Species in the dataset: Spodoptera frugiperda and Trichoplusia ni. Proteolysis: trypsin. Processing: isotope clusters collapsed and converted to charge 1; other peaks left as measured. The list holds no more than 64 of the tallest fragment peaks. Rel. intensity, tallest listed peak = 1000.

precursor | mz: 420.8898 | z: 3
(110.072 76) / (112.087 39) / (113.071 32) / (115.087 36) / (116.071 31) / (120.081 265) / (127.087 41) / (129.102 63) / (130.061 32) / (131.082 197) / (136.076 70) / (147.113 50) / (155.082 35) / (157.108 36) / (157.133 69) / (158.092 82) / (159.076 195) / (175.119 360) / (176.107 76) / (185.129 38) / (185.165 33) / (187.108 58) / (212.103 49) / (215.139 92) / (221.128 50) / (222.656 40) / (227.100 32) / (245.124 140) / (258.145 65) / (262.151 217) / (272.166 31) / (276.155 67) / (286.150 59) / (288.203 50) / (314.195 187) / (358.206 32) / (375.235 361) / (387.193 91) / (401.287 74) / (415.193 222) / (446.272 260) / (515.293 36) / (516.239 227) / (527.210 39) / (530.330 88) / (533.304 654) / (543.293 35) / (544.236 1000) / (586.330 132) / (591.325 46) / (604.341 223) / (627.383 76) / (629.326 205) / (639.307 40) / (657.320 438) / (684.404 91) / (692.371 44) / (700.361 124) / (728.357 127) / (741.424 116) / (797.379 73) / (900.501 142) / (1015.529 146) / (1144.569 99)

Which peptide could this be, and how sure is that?
REEELASAISR
Estimated probability: 0.99

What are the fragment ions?
112.087,Imm-R-NH3
131.082,int AS-CO
157.108,y1-H2O
157.133,int LA-CO
158.092,y1-NH3
159.076,int AS
175.119,y1
185.129,int LA
245.124,y2-NH3
262.151,y2
286.150,b2
358.206,y3-NH3
375.235,y3
415.193,b3
446.272,y4
515.293,y5-H2O
516.239,a4
527.210,b4-NH3
533.304,y5
544.236,b4
586.330,y6-H2O
604.341,y6
629.326,a5
639.307,b5-H2O
657.320,b5
700.361,a6
728.357,b6
797.379,b7-H2O

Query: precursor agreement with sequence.
Theory gives m/z 420.8896; the error is then +0.5 ppm.

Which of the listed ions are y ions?
y1, y2, y3, y4, y5 and y6.

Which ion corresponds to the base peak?
The annotation at m/z 544.236 is b4, which stands for the first 4 residues (REEE), charge 1+.

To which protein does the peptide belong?
LOW QUALITY PROTEIN: myosin heavy chain, non-muscle (LOC118264677, A0A9R0E7Q1, Spodoptera frugiperda), residues 1088 to 1098; the same sequence is also encoded elsewhere (other genes: 1).